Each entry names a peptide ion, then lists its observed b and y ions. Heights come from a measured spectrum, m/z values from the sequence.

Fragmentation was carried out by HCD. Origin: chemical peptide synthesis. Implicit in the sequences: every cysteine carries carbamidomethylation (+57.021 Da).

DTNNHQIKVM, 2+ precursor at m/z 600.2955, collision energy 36
(150.058 1.000) "y1"
(217.082 0.520) "b2"
(249.127 0.470) "y2"
(331.125 0.040) "b3"
(377.222 0.400) "y3"
(378.215 0.100) "y6++"
(445.168 0.060) "b4"
(476.236 0.160) "b8++"
(525.770 0.390) "b9++"
(542.782 0.130) "y9++"
(582.227 0.290) "b5"
(710.285 0.630) "b6"
(755.423 0.090) "y6"
(823.369 0.720) "b7"
(951.464 0.100) "b8"

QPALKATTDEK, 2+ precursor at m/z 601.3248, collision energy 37
(147.113 0.684) "y1"
(226.119 0.063) "b2"
(276.155 1.000) "y2"
(297.156 0.038) "b3"
(391.182 0.177) "y3"
(492.230 0.215) "y4"
(528.272 0.051) "b10++"
(537.295 0.076) "y10++"
(664.315 0.874) "y6"
(792.410 0.532) "y7"
(905.494 0.165) "y8"
(976.531 0.392) "y9"
(1055.537 0.076) "b10"

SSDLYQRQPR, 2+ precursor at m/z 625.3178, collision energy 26
(175.119 0.040) "y1"
(272.172 0.090) "y2"
(290.098 0.090) "b3"
(400.230 0.060) "y3"
(403.182 0.050) "b4"
(424.230 0.020) "y6++"
(480.772 1.000) "y7++"
(538.262 0.020) "b9++"
(850.405 0.070) "b7"
(978.464 0.100) "b8"
(1075.517 0.020) "b9"

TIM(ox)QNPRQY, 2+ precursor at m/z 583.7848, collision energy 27
(182.081 0.030) "y1"
(215.139 0.280) "b2"
(310.140 0.050) "y2"
(362.174 0.190) "b3"
(429.219 0.020) "b7++"
(466.241 0.050) "y3"
(476.719 1.000) "y7++"
(490.233 0.060) "b4"
(493.248 0.120) "b8++"
(533.261 0.110) "y8++"
(563.294 0.630) "y4"
(604.276 0.140) "b5"
(677.337 0.320) "y5"
(805.395 0.440) "y6"
(857.430 0.080) "b7"
(952.431 0.850) "y7"
(985.488 0.020) "b8"

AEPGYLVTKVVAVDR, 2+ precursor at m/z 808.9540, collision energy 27
(175.119 0.030) "y1"
(201.087 0.020) "b2"
(290.146 0.020) "y2"
(460.251 0.020) "y4"
(518.225 0.020) "b5"
(550.345 0.020) "y10++"
(559.320 0.020) "y5"
(631.309 0.030) "b6"
(631.877 0.020) "y11++"
(658.388 0.040) "y6"
(660.388 0.010) "y12++"
(708.914 1.000) "y13++"
(730.377 0.020) "b7"
(773.435 0.020) "y14++"
(786.483 0.030) "y7"
(887.531 0.110) "y8"
(986.599 0.090) "y9"
(1099.683 0.060) "y10"
(1319.768 0.010) "y12"
(1416.821 0.030) "y13"

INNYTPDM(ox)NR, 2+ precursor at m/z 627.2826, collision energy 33
(175.119 0.040) "y1"
(228.134 0.390) "b2"
(289.162 0.030) "y2"
(324.642 0.060) "y5++"
(342.177 0.240) "b3"
(375.166 0.010) "y6++"
(436.197 0.160) "y3"
(505.241 0.040) "b4"
(551.224 0.050) "y4"
(606.288 0.020) "b5"
(648.277 1.000) "y5"
(749.325 0.510) "y6"
(912.388 0.200) "y7"
(1026.431 0.240) "y8"
(1140.474 0.050) "y9"

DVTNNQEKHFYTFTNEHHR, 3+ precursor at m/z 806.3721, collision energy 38
(175.119 0.930) "y1"
(215.103 0.750) "b2"
(225.122 0.070) "y3++"
(312.178 0.460) "y2"
(316.150 0.180) "b3"
(397.189 0.070) "y6++"
(430.193 0.050) "b4"
(449.237 0.730) "y3"
(521.247 0.060) "y8++"
(533.749 0.050) "b9++"
(544.236 0.150) "b5"
(578.279 0.270) "y4"
(676.313 0.080) "y10++"
(692.322 0.540) "y5"
(744.842 0.230) "y11++"
(793.370 0.920) "y6"
(808.889 0.070) "y12++"
(940.438 0.700) "y7"
(994.462 0.140) "y15++"
(1041.486 1.000) "y8"
(1102.007 0.170) "y17++"
(1204.549 0.940) "y9"
(1351.618 0.600) "y10"
(1488.677 0.320) "y11"

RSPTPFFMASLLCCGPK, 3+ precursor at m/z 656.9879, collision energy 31
(147.113 0.140) "y1"
(244.140 0.040) "b2"
(244.166 0.150) "y2"
(270.150 0.080) "b5++"
(301.187 0.150) "y3"
(343.685 0.090) "b6++"
(367.670 0.050) "y6++"
(417.219 0.320) "b7++"
(442.241 0.250) "b4"
(461.218 0.210) "y4"
(482.739 0.290) "b8++"
(518.258 0.100) "b9++"
(561.774 0.060) "b10++"
(621.248 0.710) "y5"
(686.362 0.780) "b6"
(734.332 0.990) "y6"
(833.430 1.000) "b7"
(847.416 0.330) "y7"
(934.448 0.630) "y8"
(964.471 0.220) "b8"
(1005.486 0.390) "y9"
(1035.508 0.070) "b9"
(1122.540 0.130) "b10"
(1136.526 0.120) "y10"
(1235.624 0.080) "b11"
(1283.594 0.060) "y11"

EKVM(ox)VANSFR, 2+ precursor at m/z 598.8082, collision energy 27
(175.119 0.132) "y1"
(258.145 0.211) "b2"
(322.187 0.079) "y2"
(357.213 0.605) "b3"
(409.219 0.158) "y3"
(420.705 0.053) "y7++"
(470.239 0.211) "y8++"
(504.249 0.132) "b4"
(523.262 0.316) "y4"
(534.287 0.474) "y9++"
(594.299 1.000) "y5"
(603.317 0.105) "b5"
(674.354 0.053) "b6"
(693.368 0.710) "y6"
(840.403 1.000) "y7"
(939.472 1.000) "y8"

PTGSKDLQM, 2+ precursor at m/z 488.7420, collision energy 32
(150.058 0.670) "y1"
(199.108 0.580) "b2"
(256.129 0.070) "b3"
(278.117 0.150) "y2"
(293.645 0.080) "b6++"
(343.161 0.170) "b4"
(350.187 0.140) "b7++"
(414.217 0.060) "b8++"
(586.283 0.270) "b6"
(634.323 0.190) "y5"
(699.367 0.540) "b7"
(721.355 0.070) "y6"
(778.376 0.640) "y7"
(827.426 0.180) "b8"
(879.424 1.000) "y8"

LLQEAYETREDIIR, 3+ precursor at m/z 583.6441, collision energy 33
(175.119 0.140) "y1"
(227.175 0.110) "b2"
(288.203 0.020) "y2"
(355.234 0.030) "b3"
(401.233 0.010) "y6++"
(401.287 0.140) "y3"
(451.756 0.160) "y7++"
(516.278 0.100) "y8++"
(597.809 0.160) "y9++"
(633.328 0.340) "y10++"
(645.357 0.030) "y5"
(697.849 0.520) "y11++"
(761.878 1.000) "y12++"
(818.420 0.230) "y13++"
(1348.638 0.010) "b11"

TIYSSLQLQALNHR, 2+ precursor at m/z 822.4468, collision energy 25
(175.119 0.160) "y1"
(215.139 0.290) "b2"
(312.178 0.170) "y2"
(378.202 0.100) "b3"
(426.221 0.270) "y3"
(465.234 0.060) "b4"
(539.305 0.140) "y4"
(546.817 0.040) "y9++"
(552.266 0.050) "b5"
(590.333 0.080) "y10++"
(610.342 0.330) "y5"
(633.849 0.240) "y11++"
(665.350 0.050) "b6"
(715.381 1.000) "y12++"
(738.401 0.420) "y6"
(771.923 0.040) "y13++"
(793.409 0.110) "b7"
(851.485 0.440) "y7"
(906.493 0.120) "b8"
(979.543 0.500) "y8"
(1034.552 0.040) "b9"
(1092.627 0.210) "y9"
(1105.589 0.070) "b10"
(1179.659 0.180) "y10"
(1218.673 0.040) "b11"
(1266.691 0.230) "y11"
(1332.716 0.020) "b12"
(1429.755 0.220) "y12"
(1469.775 0.040) "b13"

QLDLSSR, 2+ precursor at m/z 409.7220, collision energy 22
(175.119 0.050) "y1"
(231.637 0.030) "y4++"
(242.150 0.090) "b2"
(262.151 0.220) "y2"
(289.151 0.060) "y5++"
(345.693 0.010) "y6++"
(349.183 1.000) "y3"
(357.177 0.020) "b3"
(462.267 0.310) "y4"
(577.294 0.770) "y5"
(690.378 0.070) "y6"

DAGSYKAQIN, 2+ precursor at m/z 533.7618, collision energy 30
(133.061 1.000) "y1"
(187.071 0.681) "b2"
(244.093 0.266) "b3"
(246.145 0.362) "y2"
(331.125 0.149) "b4"
(445.241 0.032) "y4"
(573.336 0.202) "y5"
(622.283 0.064) "b6"
(693.320 0.149) "b7"
(736.399 0.309) "y6"
(821.379 0.691) "b8"
(823.431 0.128) "y7"
(880.452 0.479) "y8"
(934.463 0.277) "b9"